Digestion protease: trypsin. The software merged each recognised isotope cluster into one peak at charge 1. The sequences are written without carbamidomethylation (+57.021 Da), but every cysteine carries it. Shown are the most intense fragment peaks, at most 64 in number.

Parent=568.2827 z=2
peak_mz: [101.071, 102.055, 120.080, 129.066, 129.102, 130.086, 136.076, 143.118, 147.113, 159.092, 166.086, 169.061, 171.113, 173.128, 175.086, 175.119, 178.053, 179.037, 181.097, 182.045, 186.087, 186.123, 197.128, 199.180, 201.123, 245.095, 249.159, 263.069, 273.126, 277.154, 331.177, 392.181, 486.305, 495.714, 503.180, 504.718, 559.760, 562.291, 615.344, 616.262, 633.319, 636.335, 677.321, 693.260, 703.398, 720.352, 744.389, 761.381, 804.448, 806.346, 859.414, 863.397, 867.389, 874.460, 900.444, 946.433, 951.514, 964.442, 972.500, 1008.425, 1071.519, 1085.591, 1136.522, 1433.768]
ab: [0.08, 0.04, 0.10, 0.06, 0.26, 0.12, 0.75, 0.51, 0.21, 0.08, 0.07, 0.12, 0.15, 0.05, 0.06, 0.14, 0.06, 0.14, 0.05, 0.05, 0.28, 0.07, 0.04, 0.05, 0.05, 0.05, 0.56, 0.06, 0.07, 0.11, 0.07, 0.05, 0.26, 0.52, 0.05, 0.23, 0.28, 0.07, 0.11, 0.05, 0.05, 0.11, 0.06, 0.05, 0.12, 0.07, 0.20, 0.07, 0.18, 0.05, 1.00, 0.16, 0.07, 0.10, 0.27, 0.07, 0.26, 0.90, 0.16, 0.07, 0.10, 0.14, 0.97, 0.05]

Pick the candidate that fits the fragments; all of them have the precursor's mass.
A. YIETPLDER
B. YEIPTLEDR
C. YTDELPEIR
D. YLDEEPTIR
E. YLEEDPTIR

Option D, YLDEEPTIR.

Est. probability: 99%
Fragment assignments:
- 102.055: E immonium
- 136.076: Y immonium
- 175.119: y1
- 249.159: a2
- 277.154: b2
- 392.181: b3
- 486.305: y4
- 615.344: y5
- 744.389: y6
- 859.414: y7
- 972.500: y8